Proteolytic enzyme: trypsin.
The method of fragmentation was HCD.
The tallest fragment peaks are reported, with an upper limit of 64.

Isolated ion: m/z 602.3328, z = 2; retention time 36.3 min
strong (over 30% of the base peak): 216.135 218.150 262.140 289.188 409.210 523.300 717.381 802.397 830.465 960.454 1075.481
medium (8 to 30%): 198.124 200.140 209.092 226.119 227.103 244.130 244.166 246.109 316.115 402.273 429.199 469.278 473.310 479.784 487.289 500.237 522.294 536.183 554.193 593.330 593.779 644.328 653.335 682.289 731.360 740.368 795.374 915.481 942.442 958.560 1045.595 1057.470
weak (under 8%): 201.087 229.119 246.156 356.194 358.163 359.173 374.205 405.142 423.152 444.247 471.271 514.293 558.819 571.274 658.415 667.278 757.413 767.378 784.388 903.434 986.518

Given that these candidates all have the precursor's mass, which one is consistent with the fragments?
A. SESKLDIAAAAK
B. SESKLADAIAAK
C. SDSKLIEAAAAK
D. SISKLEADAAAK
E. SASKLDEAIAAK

Candidate E: SASKLDEAIAAK. A count of matched b and y ions gives 5 for A, 9 for B, 5 for C, 5 for D and 18 for E.

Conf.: 0.99
Peaks accounted for: 218.150 y2, 289.188 y3, 402.273 y4, 473.310 y5, 717.381 y7, 830.465 y8, 958.560 y9, 479.784 y9²⁺, 1045.595 y10, 523.300 y10²⁺, 558.819 y11²⁺, 246.109 b3, 374.205 b4, 487.289 b5, 731.360 b7, 802.397 b8, 915.481 b9, 986.518 b10, 200.140 y2-H2O, 471.271 y9-NH3²⁺, 514.293 y10-H2O²⁺, 356.194 b4-H2O, 469.278 b5-H2O, 784.388 b8-H2O, 593.330 precursor-H2O²⁺, 198.124 int SK-H2O, 201.087 int EA, 216.135 int SK, 229.119 int LD, 316.115 int DEA, 358.163 int LDE, 429.199 int LDEA, 444.247 int SKLD